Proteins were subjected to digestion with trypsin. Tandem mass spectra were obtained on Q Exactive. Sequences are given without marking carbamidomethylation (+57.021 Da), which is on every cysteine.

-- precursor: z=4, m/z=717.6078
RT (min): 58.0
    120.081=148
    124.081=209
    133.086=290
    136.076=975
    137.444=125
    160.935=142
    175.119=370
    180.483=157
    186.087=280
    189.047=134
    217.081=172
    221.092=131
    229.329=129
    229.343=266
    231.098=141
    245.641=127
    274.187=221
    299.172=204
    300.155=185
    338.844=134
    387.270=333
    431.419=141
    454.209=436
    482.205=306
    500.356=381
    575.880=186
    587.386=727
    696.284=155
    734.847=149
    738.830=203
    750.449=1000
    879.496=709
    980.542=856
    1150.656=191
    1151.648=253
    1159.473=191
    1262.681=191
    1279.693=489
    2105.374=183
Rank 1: YGGGFYSTQDTINAIEGLTEYSLLVR, probability 0.90
Mods: none
Formula: C129H195N31O43
Calculated mass: 2866.4025 Da
Precursor error: -0.1 ppm
Cleavages seen: 12 of 25
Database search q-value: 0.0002
Stretches of unproven order: Y1-G2, G3-F5, Y6-I15, G17-L18
Assigned peaks:
    120.081=148 "imm. F"
    124.081=209 "?"
    133.086=290 "?"
    136.076=975 "imm. Y"
    137.444=125 "?"
    160.935=142 "?"
    175.119=370 "y1"
    180.483=157 "?"
    186.087=280 "internal NA"
    189.047=134 "?"
    217.081=172 "internal DT"
    221.092=131 "b2"
    229.329=129 "?"
    229.343=266 "?"
    231.098=141 "internal TE"
    245.641=127 "?"
    274.187=221 "y2"
    299.172=204 "internal INA"
    300.155=185 "internal IEG"
    338.844=134 "?"
    387.270=333 "y3"
    431.419=141 "?"
    454.209=436 "a5"
    482.205=306 "b5"
    500.356=381 "y4"
    575.880=186 "?"
    587.386=727 "y5"
    696.284=155 "?"
    734.847=149 "?"
    738.830=203 "?"
    750.449=1000 "y6"
    879.496=709 "y7"
    980.542=856 "y8"
    1150.656=191 "y10"
    1151.648=253 "?"
    1159.473=191 "b11-H2O"
    1262.681=191 "?"
    1279.693=489 "y11"
    2105.374=183 "?"